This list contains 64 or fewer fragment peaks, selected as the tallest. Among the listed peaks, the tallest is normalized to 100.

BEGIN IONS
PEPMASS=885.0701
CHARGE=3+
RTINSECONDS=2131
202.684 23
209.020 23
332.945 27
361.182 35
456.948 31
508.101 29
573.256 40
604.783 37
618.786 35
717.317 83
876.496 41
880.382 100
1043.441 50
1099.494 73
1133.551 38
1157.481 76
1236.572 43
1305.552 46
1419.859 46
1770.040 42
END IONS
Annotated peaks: 361.182 = y3 | 573.256 = y5 | 717.317 = y7 | 880.382 = y8 | 1043.441 = y9 | 1157.481 = y10 | 1099.494 = b9 | 1236.572 = b10 | 618.786 = b10++
Leading candidate: ISEYTGREYHLFNYYGSPDADR, probability 0.90
PTMs: none | Elemental formula: C119H165N31O39 | Share of listed intensity explained: 58% | Cleavages seen: 8 of 21 | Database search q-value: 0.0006 | Source protein: Pyruvate:ferredoxin oxidoreductase (nifJ, E6MEU9) | Location: 255-276 | Residues whose order the peaks leave open: I1-Y9, L11-F12, G16-S17, P18-D19, A20-R22

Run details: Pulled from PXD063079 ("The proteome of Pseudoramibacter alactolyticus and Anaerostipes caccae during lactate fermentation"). Species in the dataset: Anaerostipes caccae and Pseudoramibacter alactolyticus. Recorded for this sample: material: cells; time: mid-exponential phase. The proteins were cleaved with trypsin. Acquisition: HCD on Q Exactive.